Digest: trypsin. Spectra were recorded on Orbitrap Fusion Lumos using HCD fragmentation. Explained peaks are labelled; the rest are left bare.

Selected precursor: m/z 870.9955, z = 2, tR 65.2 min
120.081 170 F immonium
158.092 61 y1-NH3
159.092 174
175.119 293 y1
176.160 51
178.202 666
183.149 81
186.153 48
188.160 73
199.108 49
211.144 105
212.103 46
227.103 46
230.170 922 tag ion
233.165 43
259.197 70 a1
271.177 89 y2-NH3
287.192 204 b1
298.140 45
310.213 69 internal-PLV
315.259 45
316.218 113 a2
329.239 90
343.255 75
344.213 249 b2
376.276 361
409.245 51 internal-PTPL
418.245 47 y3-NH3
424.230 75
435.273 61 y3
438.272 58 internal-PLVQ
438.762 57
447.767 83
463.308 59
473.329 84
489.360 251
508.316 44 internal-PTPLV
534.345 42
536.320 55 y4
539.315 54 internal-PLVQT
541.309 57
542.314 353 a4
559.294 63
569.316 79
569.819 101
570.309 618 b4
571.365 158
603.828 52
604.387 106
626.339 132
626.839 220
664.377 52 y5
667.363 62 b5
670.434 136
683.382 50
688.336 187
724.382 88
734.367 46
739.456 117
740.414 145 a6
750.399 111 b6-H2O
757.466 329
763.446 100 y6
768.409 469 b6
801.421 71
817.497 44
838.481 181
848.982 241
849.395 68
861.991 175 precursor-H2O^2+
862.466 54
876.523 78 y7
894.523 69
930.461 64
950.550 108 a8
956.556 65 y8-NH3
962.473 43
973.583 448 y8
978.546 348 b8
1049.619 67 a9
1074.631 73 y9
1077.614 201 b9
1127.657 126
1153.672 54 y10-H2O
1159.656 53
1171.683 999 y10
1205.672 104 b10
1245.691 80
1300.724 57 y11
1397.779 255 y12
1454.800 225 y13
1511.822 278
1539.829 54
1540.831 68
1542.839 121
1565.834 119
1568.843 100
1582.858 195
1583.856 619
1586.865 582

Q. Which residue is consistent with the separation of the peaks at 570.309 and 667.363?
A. Gap of 97.054 observed, consistent with residue mass 97.053 for proline (P).

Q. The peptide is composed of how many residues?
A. Number of residues: 14.

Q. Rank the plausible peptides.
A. [+229.1629]-GGPEPTPLVQTFLR 99%
Looks chimeric with: [+229.1629]-VIEVSHWGNIAVEENVDLK[+229.1629]/3 at m/z 870.48, with y1 376.276, y2 489.360, b3 571.365, y3 604.387, b4 670.434, b5 757.466, y5 817.497, b6 894.523, y9 1245.691